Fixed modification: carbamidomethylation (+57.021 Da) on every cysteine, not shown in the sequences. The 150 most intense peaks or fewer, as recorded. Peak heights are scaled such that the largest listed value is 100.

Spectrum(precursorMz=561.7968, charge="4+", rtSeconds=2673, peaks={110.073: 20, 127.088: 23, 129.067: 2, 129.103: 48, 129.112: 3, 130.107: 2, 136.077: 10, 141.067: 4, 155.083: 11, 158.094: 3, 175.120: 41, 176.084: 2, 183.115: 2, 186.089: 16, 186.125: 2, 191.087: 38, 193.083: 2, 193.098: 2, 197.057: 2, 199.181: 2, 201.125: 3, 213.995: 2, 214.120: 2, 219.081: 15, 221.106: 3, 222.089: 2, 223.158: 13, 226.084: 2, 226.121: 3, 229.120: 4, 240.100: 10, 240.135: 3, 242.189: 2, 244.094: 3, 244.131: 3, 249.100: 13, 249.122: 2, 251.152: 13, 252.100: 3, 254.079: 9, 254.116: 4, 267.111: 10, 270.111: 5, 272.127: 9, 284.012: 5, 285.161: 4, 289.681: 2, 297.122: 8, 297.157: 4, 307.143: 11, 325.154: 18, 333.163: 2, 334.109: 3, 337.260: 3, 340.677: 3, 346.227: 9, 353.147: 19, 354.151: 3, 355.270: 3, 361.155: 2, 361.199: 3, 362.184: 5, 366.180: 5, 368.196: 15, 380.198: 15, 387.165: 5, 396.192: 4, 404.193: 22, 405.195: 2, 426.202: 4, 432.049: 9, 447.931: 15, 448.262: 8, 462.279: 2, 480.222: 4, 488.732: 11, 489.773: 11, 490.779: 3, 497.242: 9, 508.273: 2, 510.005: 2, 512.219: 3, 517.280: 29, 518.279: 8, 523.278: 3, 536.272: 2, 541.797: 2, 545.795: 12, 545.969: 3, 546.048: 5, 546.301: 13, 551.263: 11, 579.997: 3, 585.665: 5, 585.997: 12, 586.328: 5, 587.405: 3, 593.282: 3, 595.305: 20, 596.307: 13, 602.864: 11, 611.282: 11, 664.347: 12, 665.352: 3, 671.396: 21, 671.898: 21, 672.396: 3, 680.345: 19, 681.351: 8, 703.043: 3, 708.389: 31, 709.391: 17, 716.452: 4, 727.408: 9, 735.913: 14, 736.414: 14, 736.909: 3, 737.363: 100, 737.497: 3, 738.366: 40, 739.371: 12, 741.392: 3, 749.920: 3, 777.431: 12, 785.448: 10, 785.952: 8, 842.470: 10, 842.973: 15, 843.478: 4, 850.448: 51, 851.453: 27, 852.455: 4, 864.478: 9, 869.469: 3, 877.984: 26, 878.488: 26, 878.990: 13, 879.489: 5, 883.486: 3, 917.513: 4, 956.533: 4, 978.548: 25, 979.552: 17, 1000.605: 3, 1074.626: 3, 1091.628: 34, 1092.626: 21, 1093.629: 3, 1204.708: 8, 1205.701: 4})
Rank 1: M(+15.99)ADGVANVEHILKIGYLNDR
How sure: near certain
Chemical formula: C97H158N28O31S
Precursor mass error: +9.5 ppm
Backbone bonds with an ion: 16 of 19
Measured neutral mass: 2243.158 Da
Order taken from the database: M1-A2, G4-V5, N18-D19
Marked peaks: 110.07 imm(H), 136.08 imm(Y), 155.08 b2-CH4SO, 158.09 y1-NH3, 175.12 y1, 186.09 AN internal, 186.13 NV-CO internal, 191.09 a2, 201.13 VE-CO internal, 214.12 NV internal, 219.08 b2, 223.16 HI-CO internal, 229.12 VE internal, 242.19 LK internal, 244.09 ADG internal, 249.10 EH-H2O internal, 251.15 HI internal, 267.11 EH internal, 270.11 b3-CH4SO, 272.13 DGV internal, 285.16 VAN internal, 334.11 b3, 340.68 y5(2+), 362.18 EHI-H2O internal, 366.18 VEH internal, 380.20 EHI internal, 387.17 y3-NH3, 404.19 y3, 405.20 y3 13C, 426.20 b5-CH4SO, 447.93 y11(3+), 448.26 y11(3+) 13C, 480.22 NVEH internal, 489.77 y8(2+), 497.24 b6-CH4SO, 512.22 b10-NH3(2+), 517.28 y4, 518.28 y4 13C, 545.80 precursor-CH4SO(4+), 546.05 precursor-CH4SO(4+) 13C, 585.67 y15(3+), 602.86 y10(2+), 611.28 b7-CH4SO, 671.40 y11(2+), 671.90 y11(2+) 13C, 672.40 y11(2+) 13C2, 680.35 y5, 681.35 y5 13C, 727.41 y12-NH3(2+), 735.91 y12(2+), 736.41 y12(2+) 13C, 736.91 y12(2+) 13C2, 737.36 y6, 738.37 y6 13C, 739.37 y6 13C2, 785.45 y13(2+), 785.95 y13(2+) 13C, 842.47 y14(2+), 842.97 y14(2+) 13C, 843.48 y14(2+) 13C2, 850.45 y7, 851.45 y7 13C, 852.46 y7 13C2, 869.47 y15-NH3(2+), 877.98 y15(2+), 878.49 y15(2+) 13C, 878.99 y15(2+) 13C2, 879.49 y15(2+) 13C3, 978.55 y8, 979.55 y8 13C, 1091.63 y9, 1092.63 y9 13C, 1093.63 y9 13C2, 1204.71 y10, 1205.70 y10 13C

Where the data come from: Taxonomy: Homo sapiens. Digest: trypsin. Precursors were fragmented using HCD.